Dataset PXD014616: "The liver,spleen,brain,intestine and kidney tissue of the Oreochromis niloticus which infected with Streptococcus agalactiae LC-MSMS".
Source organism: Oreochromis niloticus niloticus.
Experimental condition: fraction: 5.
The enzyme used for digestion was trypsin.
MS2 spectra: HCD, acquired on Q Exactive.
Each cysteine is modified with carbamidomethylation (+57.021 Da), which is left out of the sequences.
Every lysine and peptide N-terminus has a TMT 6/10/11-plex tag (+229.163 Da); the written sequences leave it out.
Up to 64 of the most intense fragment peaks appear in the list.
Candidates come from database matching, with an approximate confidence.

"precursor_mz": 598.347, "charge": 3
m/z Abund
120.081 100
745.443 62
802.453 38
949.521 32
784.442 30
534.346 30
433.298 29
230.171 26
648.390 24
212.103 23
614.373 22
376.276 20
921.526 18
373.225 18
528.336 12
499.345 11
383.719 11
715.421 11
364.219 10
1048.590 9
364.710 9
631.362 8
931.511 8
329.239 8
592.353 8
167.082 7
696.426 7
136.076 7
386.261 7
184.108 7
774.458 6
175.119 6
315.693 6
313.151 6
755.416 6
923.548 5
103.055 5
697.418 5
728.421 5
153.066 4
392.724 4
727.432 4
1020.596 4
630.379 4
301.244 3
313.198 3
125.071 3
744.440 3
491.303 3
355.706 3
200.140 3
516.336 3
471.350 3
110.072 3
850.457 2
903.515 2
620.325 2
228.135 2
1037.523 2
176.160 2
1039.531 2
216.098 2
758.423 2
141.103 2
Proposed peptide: VGLDTSFVPNTGK, 0.99
PTMs: only the fixed ones; Formula: C75[13C]8H135N17[15N]2O24; Calculated monoisotopic mass: 1792.0136 Da; Share of listed intensity explained: 82%; Cleavages seen: 12 of 12; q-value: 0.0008; Source protein: Non-selective voltage-gated ion channel VDAC3 (VDAC3, A0A669D6E2); Location: 129-141; Precursor neutral mass: 1792.019 Da; Order taken from the database: none
Fragment assignments: immonium F 120.08, internal PN-28 184.11, internal PN 212.10, internal NT 216.10, intact tag 230.17, a1 301.24, internal PNT 313.15, y4-18^2 315.69, b1 329.24, y5-18^2 364.22, y5-17^2 364.71, y5^2 373.23, y1 376.28, b2 386.26, y2 433.30, a3 471.35, b3 499.35, y3-18 516.34, y3 534.35, b4 614.37, y4-18 630.38, y4-17 631.36, y4 648.39, b5 715.42, y5-18 727.43, y5-17 728.42, y5 745.44, a6 774.46, b6-18 784.44, b6 802.45, a7 921.53, b7-18 931.51, b7 949.52, a8 1020.60, b8 1048.59
Looks chimeric with: LGQPAINIYTDK (3+), giving y2 491.30, b3 528.34, y3 592.35, b5 696.43, y4 755.42, b7 923.55